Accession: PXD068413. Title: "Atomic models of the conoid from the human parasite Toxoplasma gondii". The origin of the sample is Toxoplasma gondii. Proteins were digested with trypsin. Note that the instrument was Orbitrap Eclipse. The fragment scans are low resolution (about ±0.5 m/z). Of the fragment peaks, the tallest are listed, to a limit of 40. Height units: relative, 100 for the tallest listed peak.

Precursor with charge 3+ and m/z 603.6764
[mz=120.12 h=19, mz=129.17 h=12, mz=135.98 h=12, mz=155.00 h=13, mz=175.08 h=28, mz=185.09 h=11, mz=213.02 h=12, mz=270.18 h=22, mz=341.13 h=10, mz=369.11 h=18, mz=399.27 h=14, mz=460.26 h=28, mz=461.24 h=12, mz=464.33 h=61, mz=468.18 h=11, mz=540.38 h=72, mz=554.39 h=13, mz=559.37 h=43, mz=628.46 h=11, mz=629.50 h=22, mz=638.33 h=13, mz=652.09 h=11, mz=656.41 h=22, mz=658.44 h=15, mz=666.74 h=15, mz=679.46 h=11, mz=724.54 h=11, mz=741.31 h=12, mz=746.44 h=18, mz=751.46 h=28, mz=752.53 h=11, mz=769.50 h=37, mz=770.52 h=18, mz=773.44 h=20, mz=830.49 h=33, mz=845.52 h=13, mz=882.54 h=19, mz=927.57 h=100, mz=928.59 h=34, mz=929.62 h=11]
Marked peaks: 175.08 y1, 460.26 y4, 559.37 y5, 658.44 y6, 773.44 y7, 830.49 y8, 927.57 y9, 464.33 y9 2+, 656.41 b6, 769.50 b7, 882.54 b8, 638.33 b6-H2O, 628.46 a6, 751.46 b7-H2O or b15-H2O 2+, 461.24 y4 M+1, 770.52 b7 M+1, 928.59 y9 M+1
Candidates:
  EKGVELIIPGDVVVADR (confidence 99%)
Molecular formula: C80H137N21O26; Calculated monoisotopic mass: 1808.0044 Da; Precursor error: +1.7 ppm; Bonds covered: 9 of 16; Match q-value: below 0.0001; Source protein: Phosphoglycerate kinase (PGKII, S8FB50); Species: Toxoplasma gondii; Neutral mass: 1808.007 Da